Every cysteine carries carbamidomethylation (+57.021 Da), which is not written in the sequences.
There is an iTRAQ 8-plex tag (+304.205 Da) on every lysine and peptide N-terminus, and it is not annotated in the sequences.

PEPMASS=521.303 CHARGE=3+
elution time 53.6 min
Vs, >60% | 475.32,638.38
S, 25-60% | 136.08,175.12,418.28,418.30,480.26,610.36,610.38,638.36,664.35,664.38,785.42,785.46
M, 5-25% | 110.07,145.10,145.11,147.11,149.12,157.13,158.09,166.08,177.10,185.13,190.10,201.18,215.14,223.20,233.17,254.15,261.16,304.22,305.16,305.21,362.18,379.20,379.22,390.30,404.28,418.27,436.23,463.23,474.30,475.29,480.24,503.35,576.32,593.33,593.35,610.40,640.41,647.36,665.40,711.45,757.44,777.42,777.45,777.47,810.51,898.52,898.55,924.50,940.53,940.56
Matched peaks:
mz,ion
175.12,y_1
379.20,y_3
480.26,y_4
593.33,y_5
664.38,y_6
777.47,y_7
418.30,b_1
475.32,b_2
638.38,b_3
785.46,b_4
898.52,b_5
158.09,y_1-NH3
305.16,y_2-NH3
362.18,y_3-NH3
463.23,y_4-NH3
576.32,y_5-NH3
647.36,y_6-NH3
390.30,a_1
610.38,a_3
157.13,int(LA-CO)
185.13,int(LA)
215.14,int(LT)
233.17,int(FL-CO)
261.16,int(FL)
136.08,Y immonium
Assignment: LGYFLALTGFR - 99%
Modifications: only the fixed ones
Cleavages seen: 9 of 10
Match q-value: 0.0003
Source protein: 3-hydroxyisobutyryl-CoA hydrolase (HIBCH, A0ABI7ZCK7)
Position in protein: 191-201
Observed mass: 1560.887 Da

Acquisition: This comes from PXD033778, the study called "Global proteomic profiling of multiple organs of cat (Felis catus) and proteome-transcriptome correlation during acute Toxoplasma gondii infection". Derived from Felis catus. Experimental condition: time: 7 days post-infection. Proteolysis: trypsin. Instrument of acquisition: TripleTOF 5600.